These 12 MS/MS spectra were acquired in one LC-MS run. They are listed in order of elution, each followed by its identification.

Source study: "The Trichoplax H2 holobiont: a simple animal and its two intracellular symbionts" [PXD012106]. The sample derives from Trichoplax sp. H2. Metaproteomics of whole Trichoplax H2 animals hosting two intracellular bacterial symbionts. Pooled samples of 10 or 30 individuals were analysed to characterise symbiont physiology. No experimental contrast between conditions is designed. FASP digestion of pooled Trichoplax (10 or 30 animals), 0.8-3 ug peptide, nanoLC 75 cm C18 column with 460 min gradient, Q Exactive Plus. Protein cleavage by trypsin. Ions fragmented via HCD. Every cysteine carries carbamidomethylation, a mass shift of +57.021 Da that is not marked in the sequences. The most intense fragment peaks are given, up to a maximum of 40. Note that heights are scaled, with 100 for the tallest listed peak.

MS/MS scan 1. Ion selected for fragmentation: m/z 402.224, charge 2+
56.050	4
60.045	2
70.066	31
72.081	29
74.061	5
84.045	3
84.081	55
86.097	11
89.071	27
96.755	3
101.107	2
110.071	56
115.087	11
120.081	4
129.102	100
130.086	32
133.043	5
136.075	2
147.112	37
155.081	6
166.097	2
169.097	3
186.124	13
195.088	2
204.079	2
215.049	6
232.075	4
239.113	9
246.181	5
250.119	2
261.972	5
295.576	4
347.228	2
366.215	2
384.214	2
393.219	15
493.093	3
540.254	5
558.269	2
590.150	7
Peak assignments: 147.112 [y(1) +K] | 246.181 [y(2) +V] | 347.228 [y(3) +T] | 239.113 [b(2) +HT] | 558.269 [b(5) +AFT] | 129.102 [y(1)-H2O] | 130.086 [y(1)-NH3] | 540.254 [b(5)-H2O] | 393.219 [parent-H2O 2+] | 72.081 [imm. V] | 74.061 [imm. T] | 84.081 [imm. K-NH3] | 101.107 [imm. K] | 110.071 [imm. H] | 120.081 [imm. F]
Best match: HTAFTVK
Posterior probability: 0.98
Lower-ranked matches: none in contention
Molecular formula: C37H58N10O10
Monoisotopic mass: 802.4337 Da
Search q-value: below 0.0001
Stretches of unproven order: H1-T2, A3-F4

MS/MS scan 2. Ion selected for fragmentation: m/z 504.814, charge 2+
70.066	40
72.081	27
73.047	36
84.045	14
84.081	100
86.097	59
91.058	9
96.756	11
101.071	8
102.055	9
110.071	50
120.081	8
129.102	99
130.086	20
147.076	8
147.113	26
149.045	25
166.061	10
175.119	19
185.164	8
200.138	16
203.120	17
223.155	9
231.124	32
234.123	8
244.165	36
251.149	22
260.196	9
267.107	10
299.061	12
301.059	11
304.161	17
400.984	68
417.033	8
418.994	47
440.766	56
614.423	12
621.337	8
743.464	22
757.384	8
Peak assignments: 147.113 [y(1) +K] | 260.196 [y(2) +L] | 614.423 [y(5) +IIQ] | 743.464 [y(6) +E] | 440.766 [y(7) 2+ +H] | 129.102 [y(1)-H2O] | 130.086 [y(1)-NH3] | 84.045 [imm. E-H2O] | 84.081 [imm. K-NH3] | 86.097 [imm. L/I] | 101.071 [imm. Q] | 102.055 [imm. E] | 110.071 [imm. H]
Best match: KHEIIQLK
Posterior probability: 0.99
Lower-ranked matches: none in contention
Molecular formula: C46H81N13O12
Monoisotopic mass: 1007.6128 Da
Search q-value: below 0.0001
Stretches of unproven order: I4-Q6

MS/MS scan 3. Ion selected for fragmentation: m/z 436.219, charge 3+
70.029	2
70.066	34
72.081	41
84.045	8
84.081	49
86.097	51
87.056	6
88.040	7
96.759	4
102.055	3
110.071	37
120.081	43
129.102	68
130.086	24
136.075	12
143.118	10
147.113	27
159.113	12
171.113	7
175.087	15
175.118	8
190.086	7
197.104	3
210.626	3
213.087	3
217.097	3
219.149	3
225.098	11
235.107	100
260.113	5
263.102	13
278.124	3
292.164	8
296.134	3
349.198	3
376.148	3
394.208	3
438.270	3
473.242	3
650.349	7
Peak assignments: 147.113 [y(1) +K] | 438.270 [y(3) +YK] | 650.349 [y(5) +PD] | 394.208 [y(6) 2+ +H] | 473.242 [y(8) 2+ +AS] | 263.102 [b(2) +DF] | 129.102 [y(1)-H2O] | 130.086 [y(1)-NH3] | 88.040 [a(1)] | 235.107 [a(2)] | 143.118 [int. VA-CO] | 171.113 [int. VA] | 197.104 [int. SH-CO] | 213.087 [int. PD] | 225.098 [int. SH] | 278.124 [int. ASH-H2O] | 292.164 [int. YK] | 296.134 [int. ASH] | 376.148 [int. PDY] | 70.066 [imm. P] | 72.081 [imm. V] | 84.081 [imm. K-NH3] | 110.071 [imm. H] | 120.081 [imm. F] | 136.075 [imm. Y]
Best match: DFVASHPDYKK
Posterior probability: 0.99
Lower-ranked matches: none in contention
Molecular formula: C60H87N15O18
Monoisotopic mass: 1305.6354 Da
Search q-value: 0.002
Stretches of unproven order: D1-F2, A4-S5, P7-D8, Y9-K10

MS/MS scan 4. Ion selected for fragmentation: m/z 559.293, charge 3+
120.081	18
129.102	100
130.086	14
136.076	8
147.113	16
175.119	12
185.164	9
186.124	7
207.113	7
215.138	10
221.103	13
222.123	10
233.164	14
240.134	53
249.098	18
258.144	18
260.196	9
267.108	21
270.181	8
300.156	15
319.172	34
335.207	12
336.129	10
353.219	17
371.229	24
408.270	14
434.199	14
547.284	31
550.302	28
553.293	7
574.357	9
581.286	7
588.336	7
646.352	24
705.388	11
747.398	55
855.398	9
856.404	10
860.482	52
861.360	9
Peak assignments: 147.113 [y(1) +K] | 574.357 [y(5)] | 408.270 [y(7) 2+ +LK] | 588.336 [y(11) 2+] | 705.388 [y(13) 2+ +SF] | 267.108 [b(2) +EH] | 129.102 [y(1)-H2O] | 130.086 [y(1)-NH3] | 249.098 [b(2)-H2O] | 336.129 [b(3)-H2O] | 553.293 [parent-H2O 3+] | 120.081 [imm. F]
Best match: EHSFGTSDLKEIGKK
Posterior probability: 0.90
Lower-ranked matches: none in contention
Molecular formula: C73H118N20O25
Monoisotopic mass: 1674.8577 Da
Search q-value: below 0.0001
Stretches of unproven order: E1-H2, S3-F4, G5-D8, L9-K10, E11-K14
Probably mixed in: EKLTVIDGSR (2+, m/z 559.31): 175.119 [y(1)] | 258.144 [b(2)] | 319.172 [y(3)] | 371.229 [b(3)] | 434.199 [y(4)] | 547.284 [y(5)] | 646.352 [y(6)] | 747.398 [y(7)] | 860.482 [y(8)]

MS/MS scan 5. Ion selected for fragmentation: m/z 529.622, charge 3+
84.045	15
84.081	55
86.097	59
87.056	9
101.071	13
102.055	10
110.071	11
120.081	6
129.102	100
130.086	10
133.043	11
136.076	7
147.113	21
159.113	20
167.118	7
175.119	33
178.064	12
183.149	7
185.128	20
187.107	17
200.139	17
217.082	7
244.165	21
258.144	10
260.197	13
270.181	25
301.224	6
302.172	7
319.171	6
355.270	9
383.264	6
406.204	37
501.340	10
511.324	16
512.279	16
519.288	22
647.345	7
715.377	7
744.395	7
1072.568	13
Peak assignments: 175.119 [y(1) +R] | 319.171 [y(3) +SG] | 406.204 [y(4) +S] | 519.288 [y(5) +L] | 647.345 [y(6) +Q] | 1072.568 [y(10)] | 744.395 [y(14) 2+] | 187.107 [b(2) +VS] | 258.144 [b(5) 2+ +EAK] | 159.113 [a(2)] | 84.045 [imm. E-H2O] | 84.081 [imm. K-NH3] | 86.097 [imm. L/I] | 87.056 [imm. N] | 101.071 [imm. Q] | 102.055 [imm. E]
Best match: VSEAKPITNQLSSGR
Posterior probability: 0.99
Lower-ranked matches: none in contention
Molecular formula: C66H115N21O24
Monoisotopic mass: 1585.8424 Da
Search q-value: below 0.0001
Stretches of unproven order: E3-K5, P6-N9, S13-G14

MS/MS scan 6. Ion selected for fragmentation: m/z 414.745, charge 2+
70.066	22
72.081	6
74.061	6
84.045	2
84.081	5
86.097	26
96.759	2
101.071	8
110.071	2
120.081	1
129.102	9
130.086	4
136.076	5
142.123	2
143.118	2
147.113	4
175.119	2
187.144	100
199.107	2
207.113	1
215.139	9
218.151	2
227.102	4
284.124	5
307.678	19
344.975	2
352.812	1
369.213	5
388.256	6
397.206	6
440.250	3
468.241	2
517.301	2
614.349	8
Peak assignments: 147.113 [y(1) +K] | 218.151 [y(2) +A] | 388.256 [y(4) +GL] | 517.301 [y(5) +E] | 614.349 [y(6) +P] | 307.678 [y(6) 2+] | 215.139 [b(2) +TI] | 129.102 [y(1)-H2O] | 130.086 [y(1)-NH3] | 74.061 [a(1)] | 187.144 [a(2)] | 199.107 [int. PE-CO] | 227.102 [int. PE] | 284.124 [int. PEG] | 397.206 [int. IPEG] | 70.066 [imm. P] | 84.045 [imm. E-H2O] | 84.081 [imm. K-NH3] | 86.097 [imm. L/I]
Best match: TIPEGLAK
Posterior probability: 0.99
Lower-ranked matches: none in contention
Molecular formula: C37H65N9O12
Monoisotopic mass: 827.4753 Da
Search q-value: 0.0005
Stretches of unproven order: T1-I2, G5-L6

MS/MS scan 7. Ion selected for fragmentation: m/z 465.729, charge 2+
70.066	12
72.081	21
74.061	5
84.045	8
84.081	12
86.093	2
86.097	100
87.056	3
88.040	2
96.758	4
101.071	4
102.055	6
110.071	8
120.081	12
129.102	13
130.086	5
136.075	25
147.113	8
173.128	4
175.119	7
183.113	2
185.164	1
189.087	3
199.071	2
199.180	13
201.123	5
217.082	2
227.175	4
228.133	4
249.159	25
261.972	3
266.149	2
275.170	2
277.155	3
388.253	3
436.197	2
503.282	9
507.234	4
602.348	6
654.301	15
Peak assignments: 175.119 [y(1) +R] | 436.197 [y(3) +TC] | 507.234 [y(4) +A] | 654.301 [y(5) +F] | 277.155 [b(2) +YI] | 249.159 [a(2)] | 74.061 [imm. T] | 86.097 [imm. L/I] | 120.081 [imm. F] | 136.075 [imm. Y]
Best match: YIFATCR
Posterior probability: 0.90
Lower-ranked matches: none in contention
Molecular formula: C42H63N11O11S
Monoisotopic mass: 929.4429 Da
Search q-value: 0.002
Stretches of unproven order: Y1-I2, T5-C6

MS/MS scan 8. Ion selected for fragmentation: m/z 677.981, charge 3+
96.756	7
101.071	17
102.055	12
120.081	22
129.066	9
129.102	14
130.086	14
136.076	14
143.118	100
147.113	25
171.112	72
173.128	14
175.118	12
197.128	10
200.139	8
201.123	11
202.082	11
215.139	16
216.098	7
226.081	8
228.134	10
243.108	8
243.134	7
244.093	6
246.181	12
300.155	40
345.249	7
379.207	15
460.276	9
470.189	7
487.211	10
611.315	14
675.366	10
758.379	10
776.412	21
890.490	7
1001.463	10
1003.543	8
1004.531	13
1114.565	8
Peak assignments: 175.118 [y(1) +R] | 611.315 [y(5)] | 758.379 [y(6) +F] | 1001.463 [y(8) +NE] | 1114.565 [y(9) +L] | 202.082 [b(2) +NS] | 101.071 [imm. Q] | 102.055 [imm. E] | 120.081 [imm. F]
Best match: NSSGVSEEQLNEFSTTFR
Posterior probability: 0.90
Lower-ranked matches: none in contention
Molecular formula: C85H130N24O34
Monoisotopic mass: 2030.9181 Da
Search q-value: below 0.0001
Stretches of unproven order: N1-S2, S3-Q9, N11-E12, S14-F17

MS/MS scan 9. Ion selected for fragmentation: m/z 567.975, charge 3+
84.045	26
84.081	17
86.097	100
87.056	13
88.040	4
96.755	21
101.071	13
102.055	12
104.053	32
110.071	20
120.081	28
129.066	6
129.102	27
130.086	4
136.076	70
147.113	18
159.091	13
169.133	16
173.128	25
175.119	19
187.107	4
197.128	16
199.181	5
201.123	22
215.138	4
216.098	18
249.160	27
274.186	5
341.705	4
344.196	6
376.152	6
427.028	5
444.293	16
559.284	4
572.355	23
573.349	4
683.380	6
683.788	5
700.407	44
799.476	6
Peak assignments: 175.119 [y(1) +R] | 274.186 [y(2) +V] | 444.293 [y(4) +GL] | 572.355 [y(5) +Q] | 700.407 [y(6) +Q] | 799.476 [y(7) +V] | 216.098 [b(2) +TN] | 559.284 [b(5) +PVF] | 683.380 [y(6)-NH3] | 169.133 [int. PV-CO] | 197.128 [int. PV] | 344.196 [int. PVF] | 84.045 [imm. Q-NH3] | 86.097 [imm. L/I] | 87.056 [imm. N] | 101.071 [imm. Q] | 104.053 [imm. M] | 120.081 [imm. F]
Best match: TNPVFVNMVQQGLVR
Posterior probability: 0.99
Lower-ranked matches: none in contention
Molecular formula: C75H124N22O21S
Monoisotopic mass: 1700.9032 Da
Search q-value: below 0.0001
Stretches of unproven order: T1-N2, P3-F5, V6-M8, G12-L13

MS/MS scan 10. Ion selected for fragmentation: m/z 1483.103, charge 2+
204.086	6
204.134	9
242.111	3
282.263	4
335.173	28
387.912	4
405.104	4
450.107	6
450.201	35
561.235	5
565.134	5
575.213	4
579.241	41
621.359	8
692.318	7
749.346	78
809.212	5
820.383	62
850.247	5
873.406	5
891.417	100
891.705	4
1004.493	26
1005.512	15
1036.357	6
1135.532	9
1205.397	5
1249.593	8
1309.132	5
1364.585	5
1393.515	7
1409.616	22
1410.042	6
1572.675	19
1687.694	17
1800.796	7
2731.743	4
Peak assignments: 204.134 [y(2) +GK] | 335.173 [y(3) +M] | 450.201 [y(4) +D] | 579.241 [y(5) +E] | 692.318 [y(6) +I] | 749.346 [y(7) +G] | 820.383 [y(8) +A] | 891.417 [y(9) +A] | 1004.493 [y(10) +I] | 1135.532 [y(11) +M] | 1249.593 [y(12) +N] | 1409.616 [y(13) +C] | 1572.675 [y(14) +Y] | 1687.694 [y(15) +D] | 1800.796 [y(16) +L] | 1036.357 [b(9)] | 1393.515 [b(12) +ELD] | 561.235 [y(5)-H2O] | 873.406 [y(9)-H2O] | 405.104 [int. DCE] | 450.107 [int. CEC] | 565.134 [int. DCEC]
Best match: SVGLDCECDELDYCNMIAAGIEDMGK
Posterior probability: 0.99
Lower-ranked matches: none in contention
Molecular formula: C119H189N31O47S5
Monoisotopic mass: 2964.1956 Da
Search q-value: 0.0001
Stretches of unproven order: S1-D9, G25-K26

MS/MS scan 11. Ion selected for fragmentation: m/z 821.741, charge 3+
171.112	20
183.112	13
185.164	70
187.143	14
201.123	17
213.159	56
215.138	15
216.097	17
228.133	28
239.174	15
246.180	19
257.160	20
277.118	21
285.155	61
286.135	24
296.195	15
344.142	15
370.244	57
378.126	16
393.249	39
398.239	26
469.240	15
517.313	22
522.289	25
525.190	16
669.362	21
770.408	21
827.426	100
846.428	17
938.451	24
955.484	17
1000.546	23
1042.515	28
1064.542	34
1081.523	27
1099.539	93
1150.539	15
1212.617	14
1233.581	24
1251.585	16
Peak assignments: 246.180 [y(2) +VK] | 393.249 [y(3) +F] | 522.289 [y(4) +E] | 669.362 [y(5) +F] | 770.408 [y(6) +T] | 827.426 [y(7) +G] | 955.484 [y(8) +Q] | 1042.515 [y(9) +S] | 1099.539 [y(10) +G] | 1212.617 [y(11) +L] | 171.112 [b(2) +GI] | 228.133 [b(3) +G] | 285.155 [b(4) +G] | 398.239 [b(5) +I] | 1150.539 [b(11)] | 1251.585 [b(12) +T] | 938.451 [y(8)-NH3] | 469.240 [y(8)-H2O 2+] | 1081.523 [y(10)-H2O] | 1233.581 [b(12)-H2O] | 257.160 [a(4)] | 370.244 [a(5)] | 187.143 [int. TL-CO] | 215.138 [int. TL] | 216.097 [int. SQ] | 277.118 [int. FE] | 344.142 [int. DDL] | 378.126 [int. FDD]
Best match: GIGGIFFDDLDTLGSQGTFEFVK
Posterior probability: 0.99
Lower-ranked matches: none in contention
Molecular formula: C114H167N25O36
Monoisotopic mass: 2462.2006 Da
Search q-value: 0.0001
Stretches of unproven order: G1-I2, F6-D11, V22-K23

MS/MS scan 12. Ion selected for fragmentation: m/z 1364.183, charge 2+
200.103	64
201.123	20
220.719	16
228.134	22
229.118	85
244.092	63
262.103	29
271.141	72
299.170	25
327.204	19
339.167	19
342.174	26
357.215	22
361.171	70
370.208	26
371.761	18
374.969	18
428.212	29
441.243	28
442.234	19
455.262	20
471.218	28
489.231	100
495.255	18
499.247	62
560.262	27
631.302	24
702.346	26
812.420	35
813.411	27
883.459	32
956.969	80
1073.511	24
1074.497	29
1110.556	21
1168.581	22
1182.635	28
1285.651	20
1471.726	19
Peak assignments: 262.103 [y(2) +EN] | 361.171 [y(3) +V] | 489.231 [y(4) +Q] | 560.262 [y(5) +A] | 631.302 [y(6) +A] | 702.346 [y(7) +A] | 201.123 [b(2) +LS] | 357.215 [b(4) +VG] | 1073.511 [b(10)] | 1285.651 [b(12) +LV] | 1471.726 [b(14) +AD] | 244.092 [y(2)-H2O] | 471.218 [y(4)-H2O] | 1168.581 [b(11)-H2O] | 271.141 [int. AAQ] | 299.170 [int. AQV] | 327.204 [int. ALAA] | 370.208 [int. AAQV] | 428.212 [int. AQVE]
Best match: LSVGIEETEDLVADLEQALAAAQVEN
Posterior probability: 0.90
Lower-ranked matches: none in contention
Molecular formula: C116H191N29O46
Monoisotopic mass: 2726.3498 Da
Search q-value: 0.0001
Stretches of unproven order: L1-S2, V3-G4, I5-D10, L11-V12, A13-D14, L15-L19, E25-N26